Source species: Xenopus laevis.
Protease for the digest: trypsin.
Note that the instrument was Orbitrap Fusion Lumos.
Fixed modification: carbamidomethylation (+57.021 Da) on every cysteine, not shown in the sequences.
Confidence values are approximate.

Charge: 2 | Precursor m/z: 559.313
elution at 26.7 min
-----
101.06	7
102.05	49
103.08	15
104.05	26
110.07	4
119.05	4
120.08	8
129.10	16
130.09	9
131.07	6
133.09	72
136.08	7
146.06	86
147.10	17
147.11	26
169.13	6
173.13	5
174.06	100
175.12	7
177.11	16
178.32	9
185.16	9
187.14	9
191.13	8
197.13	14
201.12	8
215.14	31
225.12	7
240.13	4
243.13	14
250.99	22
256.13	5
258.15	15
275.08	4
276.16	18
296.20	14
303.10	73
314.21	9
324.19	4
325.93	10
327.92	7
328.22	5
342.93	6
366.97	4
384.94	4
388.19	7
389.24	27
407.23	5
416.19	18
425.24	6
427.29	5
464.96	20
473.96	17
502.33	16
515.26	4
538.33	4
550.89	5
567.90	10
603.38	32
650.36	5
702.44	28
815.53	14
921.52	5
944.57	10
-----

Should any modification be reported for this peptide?
Yes, this peptide has acetylation on the N-terminus.

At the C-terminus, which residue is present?
Lysine (K)

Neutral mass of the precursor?
The expression (m/z − 1.00728) × 2 evaluates to 1116.611 Da.

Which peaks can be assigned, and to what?
147.11 is y1; 276.16 is y2; 389.24 is y3; 502.33 is y4; 603.38 is y5; 702.44 is y6; 815.53 is y7; 944.57 is y8; 174.06 is b1; 303.10 is b2; 416.19 is b3; 515.26 is b4; 129.10 is y1-H2O; 130.09 is y1-NH3; 258.15 is y2-H2O; 146.06 is a1; 388.19 is a3; 173.13 is int. VT-CO; 187.14 is int. TI-CO; 197.13 is int. TI-H2O; 201.12 is int. VT; 215.14 is int. TI; 225.12 is int. EL-H2O; 243.13 is int. EL; 296.20 is int. LVT-H2O; 314.21 is int. LVT; 328.22 is int. TIL; 427.29 is int. LVTI; 102.05 is imm. E; 104.05 is imm. M

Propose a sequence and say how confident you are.
(+42.01)-MELVTILEK
Reliability: 99%

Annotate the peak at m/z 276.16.
At m/z 276.16: y2, corresponding to the last 2 residues (EK), charge 1+.